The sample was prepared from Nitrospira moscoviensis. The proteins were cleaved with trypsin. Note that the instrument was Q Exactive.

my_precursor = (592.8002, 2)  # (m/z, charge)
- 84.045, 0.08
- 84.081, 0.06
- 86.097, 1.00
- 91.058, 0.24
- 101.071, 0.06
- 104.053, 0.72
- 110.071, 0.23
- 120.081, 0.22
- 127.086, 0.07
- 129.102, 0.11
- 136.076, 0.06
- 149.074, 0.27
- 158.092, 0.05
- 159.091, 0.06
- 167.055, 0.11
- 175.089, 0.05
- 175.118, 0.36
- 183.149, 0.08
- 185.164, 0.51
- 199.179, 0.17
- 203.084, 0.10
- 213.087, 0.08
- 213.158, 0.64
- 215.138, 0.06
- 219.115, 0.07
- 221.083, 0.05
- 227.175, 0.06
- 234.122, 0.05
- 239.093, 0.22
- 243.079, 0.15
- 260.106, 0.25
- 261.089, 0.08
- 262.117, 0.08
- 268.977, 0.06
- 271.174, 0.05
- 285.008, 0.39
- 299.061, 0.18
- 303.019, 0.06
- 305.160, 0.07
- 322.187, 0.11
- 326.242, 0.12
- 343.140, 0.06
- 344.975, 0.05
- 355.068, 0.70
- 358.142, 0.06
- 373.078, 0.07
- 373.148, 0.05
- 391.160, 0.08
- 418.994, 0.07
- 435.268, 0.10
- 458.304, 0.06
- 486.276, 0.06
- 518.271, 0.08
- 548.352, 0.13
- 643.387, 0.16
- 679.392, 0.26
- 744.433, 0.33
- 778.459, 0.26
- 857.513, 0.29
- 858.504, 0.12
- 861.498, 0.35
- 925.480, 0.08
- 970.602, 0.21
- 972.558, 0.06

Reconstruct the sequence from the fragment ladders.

The precursor's neutral mass is 1183.586 Da, given m/z 592.8002 and charge 2+.

The y ions, taken from the C-terminus, build up from water plus a proton (19.018):
y1 175.118: +156.100 = R
y2 322.187: +147.069 = F
y3 435.268: +113.081 = L/I
y4 548.352: +113.084 = L/I
y5 679.392: +131.040 = M
y6 778.459: +99.067 = V
Interval from the last y ion to the full peptide (MH+): 406.13 = an unassigned stretch

Combined: <gap 406.13>VMLLFR. These steps give only the mass of each gap. L is written for L/I.

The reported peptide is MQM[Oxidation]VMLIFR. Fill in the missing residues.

406.13 = MQM[Oxidation] (calculated 406.134)
Calculated mass 1183.592 Da; observed 1183.586 Da.

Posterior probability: 99%
Peak annotations: 86.097 [imm. L/I]; 104.053 [imm. M]; 175.118 [y1]; 861.498 [y7-CH4SO]; 778.459 [y6]; 679.392 [y5]; 260.106 [b2]; 120.081 [imm. F]; 243.079 [b2-NH3]; 548.352 [y4]; 322.187 [y2]; 435.268 [y3]; 84.045 [imm. Q-NH3]; 305.160 [y2-NH3]; 343.140 [b3-CH4SO]; 101.071 [imm. Q]; 158.092 [y1-NH3]
Likely also present: LVILTGQGLLR [z=2] - 213.158 [b2]; 326.242 [b3]; 458.304 [y4]; 643.387 [y6]; 744.433 [y7]; 857.513 [y8]; 970.602 [y9]